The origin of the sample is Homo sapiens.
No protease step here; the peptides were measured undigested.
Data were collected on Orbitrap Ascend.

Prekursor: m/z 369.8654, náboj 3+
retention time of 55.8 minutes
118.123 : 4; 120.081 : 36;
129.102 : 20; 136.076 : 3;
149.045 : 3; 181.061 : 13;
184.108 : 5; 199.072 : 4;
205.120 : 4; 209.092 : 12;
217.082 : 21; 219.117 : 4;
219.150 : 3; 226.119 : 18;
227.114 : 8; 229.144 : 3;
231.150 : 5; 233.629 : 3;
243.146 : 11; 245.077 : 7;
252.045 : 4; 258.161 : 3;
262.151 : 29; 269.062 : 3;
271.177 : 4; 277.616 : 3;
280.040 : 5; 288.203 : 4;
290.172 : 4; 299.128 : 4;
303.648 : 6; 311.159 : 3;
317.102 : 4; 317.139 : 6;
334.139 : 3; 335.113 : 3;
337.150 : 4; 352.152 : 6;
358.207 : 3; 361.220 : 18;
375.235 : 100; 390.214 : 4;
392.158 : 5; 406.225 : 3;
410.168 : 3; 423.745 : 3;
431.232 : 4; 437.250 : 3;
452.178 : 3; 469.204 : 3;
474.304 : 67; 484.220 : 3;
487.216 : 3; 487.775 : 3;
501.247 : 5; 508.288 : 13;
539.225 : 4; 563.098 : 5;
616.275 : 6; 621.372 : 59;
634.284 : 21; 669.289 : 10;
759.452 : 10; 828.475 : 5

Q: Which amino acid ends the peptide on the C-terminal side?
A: L/I, that is, leucine or isoleucine.

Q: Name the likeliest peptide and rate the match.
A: DENKFVSRL (secure)

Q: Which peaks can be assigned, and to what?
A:
y2: 288.203
y3: 375.235
y4: 474.304
y5: 621.372
b2: 245.077
b4: 487.216
b5: 634.284
y2-NH3: 271.177
y3-NH3: 358.207
y4-NH3++: 229.144
y7-NH3++: 423.745
y8-H2O++: 487.775
b4-H2O: 469.204
b5-H2O: 616.275
a2: 217.082
NK internal: 243.146
NKF internal: 390.214
imm F: 120.081

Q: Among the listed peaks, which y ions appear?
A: y2, y3, y4 and y5.

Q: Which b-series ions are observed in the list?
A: b2, b4 and b5.

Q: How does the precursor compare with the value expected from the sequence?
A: Theoretical m/z 369.8646; mass error +2.1 ppm.

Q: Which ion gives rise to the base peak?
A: The ion y3 gives the peak at m/z 375.235; it corresponds to the last 3 residues (SRL), charge 1+.